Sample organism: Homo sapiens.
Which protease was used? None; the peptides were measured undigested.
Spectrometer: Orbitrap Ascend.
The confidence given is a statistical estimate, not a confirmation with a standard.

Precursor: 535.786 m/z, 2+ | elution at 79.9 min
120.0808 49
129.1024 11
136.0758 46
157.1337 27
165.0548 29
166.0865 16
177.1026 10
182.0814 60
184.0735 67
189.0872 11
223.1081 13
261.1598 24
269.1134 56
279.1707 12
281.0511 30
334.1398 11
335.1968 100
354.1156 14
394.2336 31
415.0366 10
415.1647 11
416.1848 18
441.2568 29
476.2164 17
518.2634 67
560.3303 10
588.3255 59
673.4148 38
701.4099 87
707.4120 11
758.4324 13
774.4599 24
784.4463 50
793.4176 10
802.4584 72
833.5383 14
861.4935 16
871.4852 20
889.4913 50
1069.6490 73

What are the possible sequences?
RGNIFLTSY, 0.99

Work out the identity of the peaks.
mz,ion
701.4099,b6+
802.4584,b7+
182.0814,y1+
588.3255,b5+
269.1134,y2+
784.4463,b7-H2O+
889.4913,b8+
120.0808,immonium F
136.0758,immonium Y
673.4148,a6+
441.2568,b4+
774.4599,a7+
261.1598,internal-IF
871.4852,b8-H2O+
861.4935,a8+
189.0872,internal-TS
560.3303,a5+

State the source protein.
Plexin-B2 (PLXNB2, O15031), residues 600 to 608.

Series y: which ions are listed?
y1 and y2.